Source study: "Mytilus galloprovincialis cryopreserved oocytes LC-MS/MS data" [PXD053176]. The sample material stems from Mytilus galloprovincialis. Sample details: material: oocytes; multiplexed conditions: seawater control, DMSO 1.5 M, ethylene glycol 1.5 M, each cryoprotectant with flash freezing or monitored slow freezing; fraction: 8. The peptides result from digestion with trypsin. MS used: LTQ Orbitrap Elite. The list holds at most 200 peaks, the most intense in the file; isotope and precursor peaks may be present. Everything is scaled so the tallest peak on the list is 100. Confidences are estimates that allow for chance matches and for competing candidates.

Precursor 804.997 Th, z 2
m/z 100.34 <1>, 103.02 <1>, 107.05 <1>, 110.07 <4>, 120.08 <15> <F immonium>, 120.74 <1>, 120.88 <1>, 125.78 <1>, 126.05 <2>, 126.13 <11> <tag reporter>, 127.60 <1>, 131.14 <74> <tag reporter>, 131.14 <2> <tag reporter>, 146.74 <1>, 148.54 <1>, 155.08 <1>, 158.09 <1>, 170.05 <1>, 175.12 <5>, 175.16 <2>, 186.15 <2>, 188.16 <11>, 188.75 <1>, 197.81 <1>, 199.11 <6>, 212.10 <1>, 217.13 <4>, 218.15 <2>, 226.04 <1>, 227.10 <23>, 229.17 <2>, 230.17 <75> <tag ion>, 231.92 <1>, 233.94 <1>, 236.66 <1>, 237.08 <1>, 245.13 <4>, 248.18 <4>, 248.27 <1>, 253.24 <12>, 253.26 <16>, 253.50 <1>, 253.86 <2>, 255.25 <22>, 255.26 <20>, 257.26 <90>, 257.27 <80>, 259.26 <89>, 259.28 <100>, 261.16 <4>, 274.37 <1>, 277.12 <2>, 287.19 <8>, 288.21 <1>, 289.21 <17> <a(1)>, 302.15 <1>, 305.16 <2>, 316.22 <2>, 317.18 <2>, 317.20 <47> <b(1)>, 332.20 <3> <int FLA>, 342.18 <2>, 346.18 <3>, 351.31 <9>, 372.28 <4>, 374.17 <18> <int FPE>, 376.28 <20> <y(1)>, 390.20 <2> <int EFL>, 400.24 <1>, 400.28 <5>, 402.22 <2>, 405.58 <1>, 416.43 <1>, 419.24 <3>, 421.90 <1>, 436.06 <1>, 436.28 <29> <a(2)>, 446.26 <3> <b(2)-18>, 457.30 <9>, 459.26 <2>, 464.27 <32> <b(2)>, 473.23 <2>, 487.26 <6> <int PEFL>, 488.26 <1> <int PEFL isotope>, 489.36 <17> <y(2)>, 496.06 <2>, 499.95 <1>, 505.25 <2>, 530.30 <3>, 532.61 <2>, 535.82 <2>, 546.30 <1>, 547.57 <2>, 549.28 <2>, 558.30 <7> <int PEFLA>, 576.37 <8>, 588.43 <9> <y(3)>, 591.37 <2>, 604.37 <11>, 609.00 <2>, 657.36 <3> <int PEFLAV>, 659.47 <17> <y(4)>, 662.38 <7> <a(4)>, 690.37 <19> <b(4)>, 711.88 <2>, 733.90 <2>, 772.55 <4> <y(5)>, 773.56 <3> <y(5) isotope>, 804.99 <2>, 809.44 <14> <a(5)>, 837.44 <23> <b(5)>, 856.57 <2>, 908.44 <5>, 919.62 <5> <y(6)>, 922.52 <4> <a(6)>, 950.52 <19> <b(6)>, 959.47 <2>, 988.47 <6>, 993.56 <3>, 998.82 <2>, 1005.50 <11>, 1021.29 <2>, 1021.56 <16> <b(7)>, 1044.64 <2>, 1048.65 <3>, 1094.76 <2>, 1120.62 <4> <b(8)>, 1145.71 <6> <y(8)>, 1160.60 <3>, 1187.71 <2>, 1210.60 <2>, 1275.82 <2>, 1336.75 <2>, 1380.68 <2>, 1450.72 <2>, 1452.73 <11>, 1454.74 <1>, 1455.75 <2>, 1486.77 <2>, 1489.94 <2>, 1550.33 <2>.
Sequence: (tmt)-SFPEFLAVIK(tmt)
Est. probability: 0.99
Intensity explained: 42%; Cleavages seen: 8 of 9; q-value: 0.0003; Measured neutral mass: 1607.979 Da